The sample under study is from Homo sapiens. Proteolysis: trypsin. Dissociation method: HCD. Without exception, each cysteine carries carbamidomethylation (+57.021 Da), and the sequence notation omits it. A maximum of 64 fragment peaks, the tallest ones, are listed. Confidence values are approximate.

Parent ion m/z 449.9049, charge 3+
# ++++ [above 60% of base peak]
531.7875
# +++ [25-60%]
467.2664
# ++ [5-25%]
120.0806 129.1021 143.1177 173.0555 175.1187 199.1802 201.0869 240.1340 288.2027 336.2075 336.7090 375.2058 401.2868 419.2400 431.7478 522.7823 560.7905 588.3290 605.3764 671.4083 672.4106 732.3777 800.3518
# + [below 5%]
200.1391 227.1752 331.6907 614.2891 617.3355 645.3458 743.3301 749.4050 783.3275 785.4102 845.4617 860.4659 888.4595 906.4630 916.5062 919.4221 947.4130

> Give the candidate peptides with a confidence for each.
DGIEALSSRPFR
Probability correct: 99%
Could also be: nothing close

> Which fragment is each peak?
175.12 (y1); 419.24 (y3); 331.69 (y5++); 749.41 (y6); 375.21 (y6++); 431.75 (y7++); 467.27 (y8++); 531.79 (y9++); 588.33 (y10++); 173.06 (b2); 645.35 (y5-NH3); 732.38 (y6-NH3); 845.46 (y7-NH3); 916.51 (y8-NH3); 522.78 (y9-H2O++); 201.09 (internal-EA); 120.08 (immonium F)

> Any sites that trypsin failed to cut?
The peptide contains none.

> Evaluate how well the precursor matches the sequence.
Calculated m/z 449.9054 implies an error of -1.0 ppm.

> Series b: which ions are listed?
b2.